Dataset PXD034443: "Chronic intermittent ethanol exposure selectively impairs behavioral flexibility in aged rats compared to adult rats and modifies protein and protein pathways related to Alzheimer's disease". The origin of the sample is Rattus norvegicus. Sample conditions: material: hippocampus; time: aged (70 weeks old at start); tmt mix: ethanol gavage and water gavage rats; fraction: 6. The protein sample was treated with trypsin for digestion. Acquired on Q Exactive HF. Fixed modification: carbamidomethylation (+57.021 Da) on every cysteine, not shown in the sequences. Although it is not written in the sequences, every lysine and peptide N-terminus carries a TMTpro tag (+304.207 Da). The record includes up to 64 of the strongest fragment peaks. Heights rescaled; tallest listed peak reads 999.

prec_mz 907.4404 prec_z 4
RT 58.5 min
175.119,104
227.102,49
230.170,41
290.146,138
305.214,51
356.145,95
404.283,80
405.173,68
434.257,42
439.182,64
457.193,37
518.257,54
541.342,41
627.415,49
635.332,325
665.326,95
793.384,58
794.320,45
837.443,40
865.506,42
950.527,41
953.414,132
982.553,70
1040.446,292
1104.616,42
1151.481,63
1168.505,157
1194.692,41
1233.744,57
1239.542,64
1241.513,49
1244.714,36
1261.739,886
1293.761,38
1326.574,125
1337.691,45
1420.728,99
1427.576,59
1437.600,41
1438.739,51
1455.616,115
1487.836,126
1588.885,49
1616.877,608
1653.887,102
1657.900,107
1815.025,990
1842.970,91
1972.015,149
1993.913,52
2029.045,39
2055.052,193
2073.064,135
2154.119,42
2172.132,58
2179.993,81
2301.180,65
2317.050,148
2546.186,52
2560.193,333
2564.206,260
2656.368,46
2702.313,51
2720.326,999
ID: ESNPPKPEEPEETVESAQSCQFLDDR (99%)
Mods: only the fixed ones
Formula: C141[13C]14H242N36[15N]4O57S
Monoisotopic mass: 3625.7339 Da
Cleavages seen: 20 of 25
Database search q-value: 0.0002
Identified fragments: 175.119 -> y_1, 227.102 -> internal PE, 290.146 -> y_2, 305.214 -> cleaved tag, 356.145 -> internal PEE, 405.173 -> y_3, 434.257 -> b_1, 457.193 -> internal PEET, 518.257 -> y_4, 627.415 -> internal PPK, 635.332 -> b_3, 665.326 -> y_5, 793.384 -> y_6, 953.414 -> y_7, 982.553 -> internal PPKPEE, 1040.446 -> y_8, 1151.481 -> y_9-NH3, 1168.505 -> y_9, 1233.744 -> a_6, 1239.542 -> y_10, 1244.714 -> b_6-NH3, 1261.739 -> b_6, 1326.574 -> y_11, 1437.600 -> y_12-H2O, 1455.616 -> y_12, 1487.836 -> b_8, 1588.885 -> a_9, 1616.877 -> b_9, 1842.970 -> b_11, 1972.015 -> b_12, 2055.052 -> b_13-H2O, 2073.064 -> b_13, 2154.119 -> b_14-H2O, 2172.132 -> b_14, 2301.180 -> b_15